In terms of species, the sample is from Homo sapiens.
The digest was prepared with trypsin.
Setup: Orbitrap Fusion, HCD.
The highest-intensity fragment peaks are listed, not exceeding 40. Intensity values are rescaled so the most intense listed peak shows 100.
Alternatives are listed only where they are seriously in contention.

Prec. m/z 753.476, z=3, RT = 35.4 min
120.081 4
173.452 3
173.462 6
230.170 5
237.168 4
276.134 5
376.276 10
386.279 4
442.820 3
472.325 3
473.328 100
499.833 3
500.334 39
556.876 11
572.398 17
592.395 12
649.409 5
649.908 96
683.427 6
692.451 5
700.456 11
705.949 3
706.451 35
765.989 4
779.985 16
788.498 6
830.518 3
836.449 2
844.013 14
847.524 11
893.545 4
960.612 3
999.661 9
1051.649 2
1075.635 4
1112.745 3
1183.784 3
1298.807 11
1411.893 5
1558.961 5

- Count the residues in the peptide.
  Residues: 14.

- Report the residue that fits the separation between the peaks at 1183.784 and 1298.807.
  The interval measures 115.023 and matches aspartate (D), residue mass 115.027.

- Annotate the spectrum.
  376.276 (y1 +K[+229.1629]), 473.328 (y2 +P), 237.168 (y2 2+), 572.398 (y3 +V), 700.456 (y4 +Q), 847.524 (y5 +F), 960.612 (y6 +L), 1075.635 (y7 +D), 386.279 (b3 2+ +[+229.1629]-K[+229.1629]AL), 442.820 (b4 2+ +L), 999.661 (b5 +D), 500.334 (b5 2+), 1112.745 (b6 +I), 556.876 (b6 2+), 1183.784 (b7 +A), 592.395 (b7 2+), 1298.807 (b8 +D), 649.908 (b8 2+), 1411.893 (b9 +L), 706.451 (b9 2+), 1558.961 (b10 +F), 779.985 (b10 2+), 844.013 (b11 2+ +Q), 893.545 (b12 2+ +V), 683.427 (y4-NH3), 276.134 (FQ internal), 120.081 (imm F), 230.170 (cleaved tag)

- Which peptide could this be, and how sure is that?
  1) [+229.1629]-K[+229.1629]ALLDIADLFQVPK[+229.1629] (firm, 99%)

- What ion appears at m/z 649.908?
  The signal at m/z 649.908 corresponds to b8 2+, namely the first 8 residues (KALLDIAD), charge 2+.